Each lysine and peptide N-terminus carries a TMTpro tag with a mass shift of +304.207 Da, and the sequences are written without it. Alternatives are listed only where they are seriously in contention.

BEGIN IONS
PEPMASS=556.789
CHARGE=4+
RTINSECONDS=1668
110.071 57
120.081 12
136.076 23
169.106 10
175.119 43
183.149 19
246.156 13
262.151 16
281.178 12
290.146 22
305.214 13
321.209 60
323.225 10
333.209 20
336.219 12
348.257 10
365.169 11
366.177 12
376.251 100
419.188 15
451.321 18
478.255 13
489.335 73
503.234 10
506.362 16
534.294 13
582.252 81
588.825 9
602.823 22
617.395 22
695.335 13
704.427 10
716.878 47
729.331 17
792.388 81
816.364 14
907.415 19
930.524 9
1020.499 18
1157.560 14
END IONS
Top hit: ALQSPEHHIDPIYEDR
Reliability: 99%
Competing matches: none close
Mods: only the fixed ones
Molecular formula: C92[13C]7H151N25[15N]2O31
Theoretical neutral mass: 2223.1245 Da
Bond coverage: 14 of 15
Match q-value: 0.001
Source protein: Catenin delta-2 (Ctnnd2, O35927)
Observed mass: 2223.127 Da
Residues the ladder does not order: P5-E6
Peaks accounted for: 110.071 (imm. H), 136.076 (imm. Y), 175.119 (y1), 290.146 (y2), 305.214 (whole tag), 348.257 (a1), 366.177 (internal HID), 376.251 (b1), 419.188 (y3), 478.255 (b10+++), 489.335 (b2), 503.234 (internal HHID), 534.294 (b7++), 582.252 (y4), 602.823 (b8++), 617.395 (b3), 695.335 (y5), 704.427 (b4), 716.878 (b10++), 729.331 (internal PEHHID), 792.388 (y6), 907.415 (y7), 930.524 (b6), 1020.499 (y8), 1157.560 (y9)

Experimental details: In terms of species, the sample is from Mus musculus. The sample was digested using trypsin. Fragmentation technique: HCD.